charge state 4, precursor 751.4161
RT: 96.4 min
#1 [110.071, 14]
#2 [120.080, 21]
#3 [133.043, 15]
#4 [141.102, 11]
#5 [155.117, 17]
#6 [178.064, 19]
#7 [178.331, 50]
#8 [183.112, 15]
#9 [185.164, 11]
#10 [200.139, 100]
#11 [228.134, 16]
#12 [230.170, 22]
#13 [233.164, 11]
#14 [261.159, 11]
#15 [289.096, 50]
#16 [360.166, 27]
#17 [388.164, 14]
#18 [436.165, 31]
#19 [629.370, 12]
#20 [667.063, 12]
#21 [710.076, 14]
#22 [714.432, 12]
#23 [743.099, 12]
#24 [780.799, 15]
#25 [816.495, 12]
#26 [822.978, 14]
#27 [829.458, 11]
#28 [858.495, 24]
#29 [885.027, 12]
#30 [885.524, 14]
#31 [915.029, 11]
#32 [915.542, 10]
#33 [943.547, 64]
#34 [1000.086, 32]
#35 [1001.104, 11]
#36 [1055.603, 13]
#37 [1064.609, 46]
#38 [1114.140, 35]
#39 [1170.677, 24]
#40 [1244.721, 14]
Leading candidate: NIC[Carbamidomethyl]QFLVEIGLAK[TMT6plex]DDQLK[TMT6plex]VHGF [0.99]
Chemical formula: C131[13C]8H222N32[15N]2O37S
Calculated monoisotopic mass: 3001.6465 Da
Matched intensity: 78%
Protein: Eukaryotic translation initiation factor 1 (EIF1, P41567)
Species: Homo sapiens
Measured neutral mass: 3001.635 Da
Residues whose order the peaks leave open: N1-I2, Q4-F5, L11-A12, D14-L17, K18-V19, H20-F22
Marked peaks:
mz,ion
110.07,immonium H
120.08,immonium F
133.04,immonium C(cam)
200.14,a2
228.13,b2
230.17,tag ion
233.16,int. FL-CO
261.16,int. FL
289.10,int. C[Carbamidomethyl]Q
360.17,y3
388.16,b3
436.17,int. C[Carbamidomethyl]QF
629.37,y13(3+)
667.06,y14(3+)
710.08,y15(3+)
714.43,int. DQLK[TMT6plex]
743.10,y16(3+)
780.80,y17(3+)
816.50,y5
822.98,y10(2+)
858.50,b13(2+)
915.03,y12(2+)
943.55,y13(2+)
1000.09,y14(2+)
1055.60,y15-H2O(2+)
1064.61,y15(2+)
1114.14,y16(2+)
1170.68,y17(2+)

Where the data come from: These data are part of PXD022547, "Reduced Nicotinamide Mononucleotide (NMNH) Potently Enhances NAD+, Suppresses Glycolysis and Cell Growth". The sample comes from Homo sapiens. Recorded for this sample: material: cultured cells. enzyme=trypsin. The instrument in this experiment was Orbitrap Fusion Lumos; ions were fragmented by HCD.